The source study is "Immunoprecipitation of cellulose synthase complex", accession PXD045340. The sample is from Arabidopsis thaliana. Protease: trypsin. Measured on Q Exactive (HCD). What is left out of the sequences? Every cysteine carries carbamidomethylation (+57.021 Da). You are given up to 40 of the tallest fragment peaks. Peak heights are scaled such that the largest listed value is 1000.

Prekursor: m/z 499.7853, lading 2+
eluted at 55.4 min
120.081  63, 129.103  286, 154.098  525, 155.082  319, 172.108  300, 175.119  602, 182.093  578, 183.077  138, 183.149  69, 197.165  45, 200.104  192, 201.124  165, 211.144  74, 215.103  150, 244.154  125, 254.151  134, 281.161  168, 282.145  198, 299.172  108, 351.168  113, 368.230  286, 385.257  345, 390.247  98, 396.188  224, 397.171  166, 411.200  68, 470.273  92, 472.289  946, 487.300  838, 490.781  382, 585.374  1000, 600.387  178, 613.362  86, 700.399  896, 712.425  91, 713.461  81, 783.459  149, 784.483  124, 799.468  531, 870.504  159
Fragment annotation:
| m/z | ion |
|---|---|
| 172.11 | a2 |
| 175.12 | y1 |
| 182.09 | b2-H2O |
| 183.08 | b2-NH3 |
| 183.15 | int. PL-CO |
| 200.10 | b2 |
| 201.12 | int. IS |
| 211.14 | int. PL |
| 215.10 | int. VD |
| 281.16 | b3-H2O |
| 282.15 | b3-NH3 |
| 299.17 | b3 |
| 368.23 | y3-NH3 |
| 385.26 | y3 |
| 396.19 | b4-H2O |
| 397.17 | b4-NH3 |
| 472.29 | y4 |
| 490.78 | precursor-H2O 2+ |
| 585.37 | y5 |
| 700.40 | y6 |
| 799.47 | y7 |
| 870.50 | y8 |
Candidate: QAVDISPLR
ID confidence: very strong, 99%
Close rivals: -
Molecular formula: C43H75N13O14 | Theoretical neutral mass: 997.5556 Da | Precursor mass error: +0.4 ppm | Bonds covered: 7 of 8 | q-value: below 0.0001 | Neutral mass: 997.556 Da | Order taken from the database: P7-L8